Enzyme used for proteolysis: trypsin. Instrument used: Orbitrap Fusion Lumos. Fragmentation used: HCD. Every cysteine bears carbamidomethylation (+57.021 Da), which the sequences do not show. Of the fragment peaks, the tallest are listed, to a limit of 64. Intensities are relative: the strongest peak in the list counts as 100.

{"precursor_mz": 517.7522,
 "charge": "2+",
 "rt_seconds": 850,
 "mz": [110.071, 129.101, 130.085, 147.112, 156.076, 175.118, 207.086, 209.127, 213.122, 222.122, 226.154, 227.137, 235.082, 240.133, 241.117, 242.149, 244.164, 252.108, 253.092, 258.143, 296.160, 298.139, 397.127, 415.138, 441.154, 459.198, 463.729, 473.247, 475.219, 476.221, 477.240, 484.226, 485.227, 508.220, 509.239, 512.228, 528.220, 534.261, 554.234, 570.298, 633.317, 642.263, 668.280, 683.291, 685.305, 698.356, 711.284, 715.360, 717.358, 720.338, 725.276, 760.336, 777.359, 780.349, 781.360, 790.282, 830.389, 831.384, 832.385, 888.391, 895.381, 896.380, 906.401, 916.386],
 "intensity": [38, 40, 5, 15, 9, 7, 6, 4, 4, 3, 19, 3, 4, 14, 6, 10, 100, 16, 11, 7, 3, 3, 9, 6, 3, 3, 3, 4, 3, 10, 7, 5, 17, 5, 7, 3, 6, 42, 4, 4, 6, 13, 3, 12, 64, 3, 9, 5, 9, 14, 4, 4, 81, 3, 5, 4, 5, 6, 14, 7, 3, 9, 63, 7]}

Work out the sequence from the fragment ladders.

A neutral mass of 1033.490 Da follows from the precursor at m/z 517.7522 with charge 2+.

The y ladder begins at 19.018 (water plus a proton) and is read from the C-terminus:
y1 175.118: +156.100 = R
y 477.240: +302.122 = a gap (residues unknown)
y 534.261: +57.021 = G
y 720.338: +186.077 = W
y 777.359: +57.021 = G
y 906.401: +129.042 = E
MH+ minus the last y ion: 128.10 = K

These singly charged ions give only part of the sequence: KEGWG[gap 302.122]R.

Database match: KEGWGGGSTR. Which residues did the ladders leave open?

GGST accounts for the 302.122 gap (calc. 302.123).
Calculated mass 1033.494 Da; observed 1033.490 Da.

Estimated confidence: confident, 99%
What each peak is: 175.118 y1, 240.133 b2-18, 241.117 b2-17, 258.143 b2, 298.139 b3-17, 477.240 y5, 509.239 precursor-17^2, 534.261 y6, 720.338 y7, 760.336 y8-17, 777.359 y8, 888.391 y9-18, 906.401 y9